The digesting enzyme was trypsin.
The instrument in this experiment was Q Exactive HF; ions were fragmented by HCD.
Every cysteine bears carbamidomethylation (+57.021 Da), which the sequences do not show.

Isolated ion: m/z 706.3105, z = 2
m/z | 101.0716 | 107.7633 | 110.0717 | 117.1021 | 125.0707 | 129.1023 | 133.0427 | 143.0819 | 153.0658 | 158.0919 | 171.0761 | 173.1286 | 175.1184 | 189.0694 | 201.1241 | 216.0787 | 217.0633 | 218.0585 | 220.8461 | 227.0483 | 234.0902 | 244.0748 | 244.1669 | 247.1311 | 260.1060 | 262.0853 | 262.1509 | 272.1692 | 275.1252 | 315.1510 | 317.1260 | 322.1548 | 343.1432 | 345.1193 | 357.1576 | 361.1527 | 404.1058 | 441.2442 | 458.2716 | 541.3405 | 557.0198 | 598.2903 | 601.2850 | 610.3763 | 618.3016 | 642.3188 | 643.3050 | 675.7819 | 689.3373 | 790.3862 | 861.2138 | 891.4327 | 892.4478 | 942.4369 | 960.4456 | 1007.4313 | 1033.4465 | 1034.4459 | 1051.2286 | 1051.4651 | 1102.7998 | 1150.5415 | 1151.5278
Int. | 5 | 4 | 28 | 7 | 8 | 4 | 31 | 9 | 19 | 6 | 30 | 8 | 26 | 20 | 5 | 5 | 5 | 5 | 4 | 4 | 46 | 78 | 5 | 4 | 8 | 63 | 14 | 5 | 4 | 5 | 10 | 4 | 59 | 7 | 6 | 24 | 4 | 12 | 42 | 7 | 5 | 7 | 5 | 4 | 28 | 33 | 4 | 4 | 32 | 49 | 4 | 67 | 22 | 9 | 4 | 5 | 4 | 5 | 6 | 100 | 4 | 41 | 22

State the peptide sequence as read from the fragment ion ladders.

The precursor at m/z 706.3105 with charge 2+ has a neutral mass of 1410.606 Da.

y ladder, starting at 19.018 for water plus a proton, read from the C-terminus:
y1 175.1184: +156.1006 = R
y2 262.1509: +87.0325 = S
y4 458.2716: +196.1207 = a gap (could be P + V, in either order)
y5 618.3016: +160.0300 = C(+57.02)
y6 689.3373: +71.0357 = A
y7 790.3862: +101.0489 = T
y8 891.4327: +101.0465 = T
y9 1051.4651: +160.0324 = C(+57.02)
y10 1150.5415: +99.0764 = V
The whole peptide (MH+) lies 261.07 above the last y ion, matching a gap (could be C(+57.02) + T, or M(+15.99) + N, in either order)

b fragments, read from the N-terminus, starting with one proton (1.007):
b2 262.0853: +261.0780 = a gap (could be C(+57.02) + T, or M(+15.99) + N, in either order)
b3 361.1527: +99.0674 = V

That gives (261.0780 Da)VCTTAC(196.1207 Da)SR; these steps do not settle the rest.

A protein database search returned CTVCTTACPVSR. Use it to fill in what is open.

C[Carbamidomethyl]T weighs 261.078, for the gap of 261.0780.
PV weighs 196.121, for the gap of 196.1207.
The whole peptide comes to 1410.605 Da, against 1410.606 measured.

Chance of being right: 99%
Matched peaks:
* 133.04 = a1
* 158.09 = y1-17
* 173.13 = TV-28 internal
* 175.12 = y1
* 201.12 = TV internal
* 234.09 = a2
* 244.07 = b2-18
* 260.11 = VC internal
* 262.09 = b2
* 262.15 = y2
* 343.14 = b3-18
* 357.16 = CPV internal
* 361.15 = b3
* 441.24 = y4-17
* 458.27 = y4
* 618.30 = y5
* 689.34 = y6
* 790.39 = y7
* 891.43 = y8
* 1033.45 = y9-18
* 1034.45 = y9-17
* 1051.47 = y9
* 1150.54 = y10